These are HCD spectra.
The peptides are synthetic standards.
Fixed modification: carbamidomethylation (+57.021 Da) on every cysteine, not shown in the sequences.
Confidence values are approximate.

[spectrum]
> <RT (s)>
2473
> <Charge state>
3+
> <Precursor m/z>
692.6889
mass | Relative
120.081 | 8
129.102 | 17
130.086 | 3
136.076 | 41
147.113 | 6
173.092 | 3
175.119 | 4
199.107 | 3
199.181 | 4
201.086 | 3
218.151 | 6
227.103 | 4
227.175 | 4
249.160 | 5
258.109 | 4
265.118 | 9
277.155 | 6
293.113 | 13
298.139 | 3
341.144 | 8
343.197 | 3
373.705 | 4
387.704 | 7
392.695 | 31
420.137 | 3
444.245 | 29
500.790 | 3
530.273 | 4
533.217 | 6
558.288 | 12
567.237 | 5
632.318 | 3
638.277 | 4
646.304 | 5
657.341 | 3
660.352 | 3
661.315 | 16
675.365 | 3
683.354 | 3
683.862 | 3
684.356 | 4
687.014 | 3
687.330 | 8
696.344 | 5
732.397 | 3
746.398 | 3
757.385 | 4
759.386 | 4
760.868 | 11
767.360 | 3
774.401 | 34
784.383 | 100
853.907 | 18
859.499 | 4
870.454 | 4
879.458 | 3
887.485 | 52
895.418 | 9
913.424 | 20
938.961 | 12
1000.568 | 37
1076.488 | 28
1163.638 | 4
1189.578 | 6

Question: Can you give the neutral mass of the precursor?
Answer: 2075.045 Da, which is the difference m/z − 1.00728 multiplied by 3.

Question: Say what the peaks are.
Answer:
  147.113 y1 +K
  218.151 y2 +A
  444.245 y4 +PE
  558.288 y5 +N
  687.330 y6 +E
  784.383 y7 +P
  392.695 y7 2+
  913.424 y8 +E
  1076.488 y9 +Y
  1189.578 y10 +I
  530.273 b4
  661.315 b5 +M
  774.401 b6 +I
  387.704 b6 2+
  887.485 b7 +L
  1000.568 b8 +I
  500.790 b8 2+
  1163.638 b9 +Y
  129.102 y1-H2O
  130.086 y1-NH3
  767.360 y7-NH3
  895.418 y8-H2O
  870.454 b7-NH3
  687.014 precursor-NH3 3+
  173.092 internal EA-CO
  199.107 internal EP-CO
  199.181 internal IL-CO
  201.086 internal EA
  227.103 internal EP
  227.175 internal IL
  249.160 internal IY-CO
  265.118 internal YE-CO
  277.155 internal IY
  293.113 internal YE
  298.139 internal PEA
  341.144 internal PEN
  420.137 internal CQM
  567.237 internal PENPE
  638.277 internal PENPEA
  136.076 imm(Y)

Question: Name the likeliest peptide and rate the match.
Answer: {"KLCQMILIYEPENPEAK": "99%"}

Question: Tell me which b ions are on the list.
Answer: b4, b5, b6, b7, b8 and b9.